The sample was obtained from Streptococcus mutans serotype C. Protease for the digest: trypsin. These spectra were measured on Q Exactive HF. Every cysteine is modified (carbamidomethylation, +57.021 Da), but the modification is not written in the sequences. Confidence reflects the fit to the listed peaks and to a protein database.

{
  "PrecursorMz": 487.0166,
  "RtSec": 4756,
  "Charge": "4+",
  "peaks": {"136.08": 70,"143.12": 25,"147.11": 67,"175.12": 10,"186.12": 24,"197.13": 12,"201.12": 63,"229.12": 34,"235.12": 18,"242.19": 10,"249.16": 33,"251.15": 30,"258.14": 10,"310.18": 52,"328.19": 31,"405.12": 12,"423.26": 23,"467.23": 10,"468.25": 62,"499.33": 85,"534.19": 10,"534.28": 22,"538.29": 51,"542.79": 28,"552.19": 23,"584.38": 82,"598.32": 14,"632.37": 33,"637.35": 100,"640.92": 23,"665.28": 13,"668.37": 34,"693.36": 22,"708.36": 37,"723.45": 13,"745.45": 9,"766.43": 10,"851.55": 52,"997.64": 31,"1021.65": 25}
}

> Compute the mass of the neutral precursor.
1944.037 Da, which is the difference m/z − 1.00728 multiplied by 4.

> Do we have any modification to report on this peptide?
Negative.

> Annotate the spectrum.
[(147.11, "y1"), (310.18, "y2"), (423.26, "y3"), (538.29, "y4"), (637.35, "y5"), (242.19, "b2"), (693.36, "b6"), (534.28, "b9++"), (598.32, "b10++"), (468.25, "b8-H2O++"), (328.19, "int LVD"), (136.08, "imm Y")]

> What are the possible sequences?
LKQDAHFINQLVDLYK
Chance of being right: 90%

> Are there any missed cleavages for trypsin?
The chain stayed uncut after K2, which makes 1.